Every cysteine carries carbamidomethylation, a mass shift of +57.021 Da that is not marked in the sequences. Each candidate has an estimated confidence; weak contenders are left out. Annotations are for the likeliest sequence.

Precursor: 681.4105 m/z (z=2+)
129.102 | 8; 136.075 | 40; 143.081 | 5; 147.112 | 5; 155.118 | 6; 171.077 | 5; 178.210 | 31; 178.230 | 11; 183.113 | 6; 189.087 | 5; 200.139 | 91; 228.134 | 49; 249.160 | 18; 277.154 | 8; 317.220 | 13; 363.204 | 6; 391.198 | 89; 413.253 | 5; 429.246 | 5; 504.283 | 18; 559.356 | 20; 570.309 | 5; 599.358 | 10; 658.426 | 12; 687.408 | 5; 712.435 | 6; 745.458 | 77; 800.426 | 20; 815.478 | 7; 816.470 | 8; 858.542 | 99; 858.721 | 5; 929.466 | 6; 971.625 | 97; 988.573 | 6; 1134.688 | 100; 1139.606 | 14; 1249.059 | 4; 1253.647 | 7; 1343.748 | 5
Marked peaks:
y(1): 147.112
y(3): 317.220
y(4): 559.356
y(5): 658.426
y(6): 745.458
y(7): 858.542
y(8): 971.625
y(9): 1134.688
b(2): 228.134
b(3): 391.198
b(4): 504.283
y(1)-H2O: 129.102
b(5)-H2O: 599.358
a(2): 200.139
a(3): 363.204
internal LY-CO: 249.160
internal LY: 277.154
internal K(gg)GI: 413.253
internal SVK(gg): 429.246
immonium Y: 136.075
Likeliest peptide: NLYIISVK(gg)GIK [very high, 99%]
PTMs: a diglycine remnant of ubiquitin on K8
Error: -1.0 ppm
Explained intensity: 82%
Cleavages seen: 8 of 10
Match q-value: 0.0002
Measured neutral mass: 1360.806 Da
Residues the ladder does not order: N1-L2, G9-I10

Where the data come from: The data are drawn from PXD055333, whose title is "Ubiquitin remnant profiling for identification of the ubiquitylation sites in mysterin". Sample origin: Homo sapiens. Recorded for this sample: strain: HEK293T; material: cells; extract: K-ε-GG ubiquitin remnant peptide enrichment. Protease for the digest: trypsin. How were the spectra acquired? On Orbitrap Fusion Lumos, using HCD.